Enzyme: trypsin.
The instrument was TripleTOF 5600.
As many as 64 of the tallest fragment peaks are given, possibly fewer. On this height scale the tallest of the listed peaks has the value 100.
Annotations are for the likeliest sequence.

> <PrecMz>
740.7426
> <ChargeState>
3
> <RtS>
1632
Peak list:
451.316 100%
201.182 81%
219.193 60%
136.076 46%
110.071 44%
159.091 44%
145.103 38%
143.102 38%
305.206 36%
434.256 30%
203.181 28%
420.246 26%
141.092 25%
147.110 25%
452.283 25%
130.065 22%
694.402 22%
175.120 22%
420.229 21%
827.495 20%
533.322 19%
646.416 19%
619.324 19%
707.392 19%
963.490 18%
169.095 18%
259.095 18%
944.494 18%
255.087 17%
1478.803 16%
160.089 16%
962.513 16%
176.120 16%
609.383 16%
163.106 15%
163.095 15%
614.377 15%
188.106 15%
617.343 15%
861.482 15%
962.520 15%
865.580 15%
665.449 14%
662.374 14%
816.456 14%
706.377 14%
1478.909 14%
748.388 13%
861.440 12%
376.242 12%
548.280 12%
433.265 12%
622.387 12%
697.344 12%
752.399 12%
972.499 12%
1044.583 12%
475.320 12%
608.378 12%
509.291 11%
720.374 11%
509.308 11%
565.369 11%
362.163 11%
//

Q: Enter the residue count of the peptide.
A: The peptide is 14 residues long.

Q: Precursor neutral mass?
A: (m/z − 1.00728) × 3 = 2219.206 Da.

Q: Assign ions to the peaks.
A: 451.316 y1, 136.076 immonium Y, 434.256 b1, 619.324 b3, 944.494 b6-H2O, 962.513 b6, 665.449 y3, 748.388 b4, 1044.583 y6

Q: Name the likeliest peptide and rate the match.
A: [iTRAQ8plex]-EGQEITITTDYTIK[iTRAQ8plex] - 0.99

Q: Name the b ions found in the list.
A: b1, b3, b4 and b6.

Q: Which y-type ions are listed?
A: y1, y3 and y6.